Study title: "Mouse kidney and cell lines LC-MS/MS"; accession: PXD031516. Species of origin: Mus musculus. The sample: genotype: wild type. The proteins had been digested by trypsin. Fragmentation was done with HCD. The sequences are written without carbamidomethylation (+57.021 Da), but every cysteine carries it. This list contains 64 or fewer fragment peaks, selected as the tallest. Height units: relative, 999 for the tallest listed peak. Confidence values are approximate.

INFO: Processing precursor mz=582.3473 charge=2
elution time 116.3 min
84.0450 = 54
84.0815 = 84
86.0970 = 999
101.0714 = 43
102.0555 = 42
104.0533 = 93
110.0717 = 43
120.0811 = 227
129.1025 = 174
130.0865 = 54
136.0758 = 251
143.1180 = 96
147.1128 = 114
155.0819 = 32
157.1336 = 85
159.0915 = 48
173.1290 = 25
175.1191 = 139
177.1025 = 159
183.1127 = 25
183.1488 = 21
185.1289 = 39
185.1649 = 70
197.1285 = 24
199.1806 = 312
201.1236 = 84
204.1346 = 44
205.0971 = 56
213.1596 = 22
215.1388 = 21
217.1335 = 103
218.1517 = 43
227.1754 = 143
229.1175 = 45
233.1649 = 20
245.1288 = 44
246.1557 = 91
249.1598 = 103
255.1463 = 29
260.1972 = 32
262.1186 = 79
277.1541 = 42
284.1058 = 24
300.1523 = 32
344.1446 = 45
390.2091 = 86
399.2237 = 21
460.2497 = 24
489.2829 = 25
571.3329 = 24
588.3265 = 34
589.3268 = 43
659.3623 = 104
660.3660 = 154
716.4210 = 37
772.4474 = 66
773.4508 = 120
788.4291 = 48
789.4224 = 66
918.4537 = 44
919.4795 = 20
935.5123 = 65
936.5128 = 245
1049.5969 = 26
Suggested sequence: KLFTWDILK
Confidence: toss-up
Close rivals: LLDGAFKLSAK isolated at M+1 [long shot]
The evidence is split between these peptides.
Neutral mass: 1162.680 Da
Peak annotations for the first candidate: imm. L/I = 86.0970; imm. F = 120.0811; y1-H2O = 129.1025; y1 = 147.1128; b5-NH3 = 659.3623; imm. K-NH3 = 84.0815; y1-NH3 = 130.0865; imm. W = 159.0915; y2 = 260.1972